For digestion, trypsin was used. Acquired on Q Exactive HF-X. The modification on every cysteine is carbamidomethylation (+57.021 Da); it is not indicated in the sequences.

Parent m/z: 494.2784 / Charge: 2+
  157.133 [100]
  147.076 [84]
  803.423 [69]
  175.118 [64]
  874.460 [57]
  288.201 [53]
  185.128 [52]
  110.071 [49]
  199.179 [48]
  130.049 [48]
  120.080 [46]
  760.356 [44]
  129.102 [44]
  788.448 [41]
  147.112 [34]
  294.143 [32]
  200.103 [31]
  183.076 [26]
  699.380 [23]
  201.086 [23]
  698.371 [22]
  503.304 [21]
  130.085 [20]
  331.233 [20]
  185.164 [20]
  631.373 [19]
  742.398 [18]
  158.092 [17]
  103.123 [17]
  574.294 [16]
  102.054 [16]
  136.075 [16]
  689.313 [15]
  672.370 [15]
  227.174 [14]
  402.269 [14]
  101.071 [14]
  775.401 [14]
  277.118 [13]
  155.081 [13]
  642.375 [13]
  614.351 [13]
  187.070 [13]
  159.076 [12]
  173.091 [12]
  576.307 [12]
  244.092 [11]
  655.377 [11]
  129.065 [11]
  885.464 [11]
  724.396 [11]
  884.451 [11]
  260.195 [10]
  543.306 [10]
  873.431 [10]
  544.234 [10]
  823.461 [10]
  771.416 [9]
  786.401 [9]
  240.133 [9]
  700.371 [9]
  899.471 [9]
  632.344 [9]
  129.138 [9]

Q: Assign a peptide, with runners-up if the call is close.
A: LAGDQTAALK, probability 99%

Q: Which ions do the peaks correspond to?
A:
101.071	Imm-Q
129.102	y1-H2O
130.085	y1-NH3
147.112	y1
157.133	a2
185.128	b2
244.092	int(AGD)
260.195	y2
331.233	y3
402.269	y4
614.351	y6-NH3
631.373	y6
786.401	y8-NH3
803.423	y8
874.460	y9

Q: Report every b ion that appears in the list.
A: b2.

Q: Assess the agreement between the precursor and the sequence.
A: The calculated m/z comes out at 494.2771, for an error of +2.6 ppm.

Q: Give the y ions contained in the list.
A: y1, y2, y3, y4, y6, y8 and y9.